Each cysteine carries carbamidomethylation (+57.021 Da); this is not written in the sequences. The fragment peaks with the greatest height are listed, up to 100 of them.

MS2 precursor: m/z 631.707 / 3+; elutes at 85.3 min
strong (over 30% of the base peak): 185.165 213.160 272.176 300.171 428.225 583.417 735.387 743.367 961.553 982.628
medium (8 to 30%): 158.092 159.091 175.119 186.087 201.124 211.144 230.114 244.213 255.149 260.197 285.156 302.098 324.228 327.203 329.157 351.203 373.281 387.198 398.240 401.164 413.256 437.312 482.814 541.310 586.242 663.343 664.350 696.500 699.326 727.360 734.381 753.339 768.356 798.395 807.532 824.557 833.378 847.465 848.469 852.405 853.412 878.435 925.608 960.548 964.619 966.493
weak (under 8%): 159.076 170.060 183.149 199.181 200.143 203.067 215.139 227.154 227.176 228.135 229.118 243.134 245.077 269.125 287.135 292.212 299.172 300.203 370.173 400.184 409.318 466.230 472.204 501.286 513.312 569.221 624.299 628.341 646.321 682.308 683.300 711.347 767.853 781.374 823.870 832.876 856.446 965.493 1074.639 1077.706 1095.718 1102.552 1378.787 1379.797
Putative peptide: VINAVDDALGTQIPLLLK
Assignment confidence: confident
Modifications: none
Matched intensity: 39%
Bonds covered: 12 of 17
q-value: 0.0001
Order taken from the database: V1-I2, V5-D7, P14-L15, L17-K18
Assignments: 185.165 = a2+; 213.160 = b2+; 260.197 = y2+; 269.125 = GTQ-H2O internal; 285.156 = NAV internal; 287.135 = GTQ internal; 292.212 = y5++; 299.172 = INA internal; 302.098 = DDA internal; 324.228 = IPL internal; 327.203 = b3+; 373.281 = y3+; 398.240 = b4+; 400.184 = NAVD internal; 401.164 = AVDD internal; 437.312 = IPLL internal; 482.814 = y9-H2O++; 583.417 = y5+; 696.500 = y6+; 727.360 = b7+; 781.374 = b8-NH3+; 798.395 = b8+; 807.532 = y7-NH3+; 824.557 = y7+; 925.608 = y8+; 964.619 = y9-H2O+; 982.628 = y9+; 1077.706 = y10-H2O+; 1095.718 = y10+; 1378.787 = y13-H2O+; 1379.797 = y13-H2O+ isotope
Probable co-eluting peptide: WLLLAYIPDR (2+, m/z 630.36): 175.119 = y1+; 300.171 = b2+; 387.198 = y3+; 413.256 = b3+; 663.343 = y5+; 734.381 = y6+; 847.465 = y7+; 960.548 = y8+

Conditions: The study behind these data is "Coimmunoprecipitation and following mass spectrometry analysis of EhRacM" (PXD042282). Taxonomy: Entamoeba histolytica HM-1:IMSS. Protein digestion was performed with trypsin. Instrument = Orbitrap Fusion Lumos.